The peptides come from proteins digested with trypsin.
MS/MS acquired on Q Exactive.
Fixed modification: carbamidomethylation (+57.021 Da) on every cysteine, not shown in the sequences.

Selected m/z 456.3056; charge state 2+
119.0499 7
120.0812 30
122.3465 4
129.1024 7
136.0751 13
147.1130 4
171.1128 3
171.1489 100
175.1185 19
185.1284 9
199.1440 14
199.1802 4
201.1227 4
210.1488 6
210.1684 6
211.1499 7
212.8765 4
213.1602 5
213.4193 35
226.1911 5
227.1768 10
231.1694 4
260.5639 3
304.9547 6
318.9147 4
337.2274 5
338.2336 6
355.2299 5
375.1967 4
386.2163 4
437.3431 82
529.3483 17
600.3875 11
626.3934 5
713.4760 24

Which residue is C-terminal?
Arginine (R)

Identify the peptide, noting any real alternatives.
1. VVLAGLLAR - 98%

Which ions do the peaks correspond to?
- y1, 175.1185
- y5, 529.3483
- y6, 600.3875
- y7, 713.4760
- b2, 199.1440
- a2, 171.1489

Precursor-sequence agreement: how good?
Referenced to the computed m/z of 456.3055, the error is +0.3 ppm.

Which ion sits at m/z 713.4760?
What appears at m/z 713.4760 is y7, namely the last 7 residues (LAGLLAR), charge 1+.

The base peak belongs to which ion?
Peak m/z 171.1489 -> a2: the first 2 residues (VV), charge 1+, minus CO.

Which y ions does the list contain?
y1, y5, y6 and y7.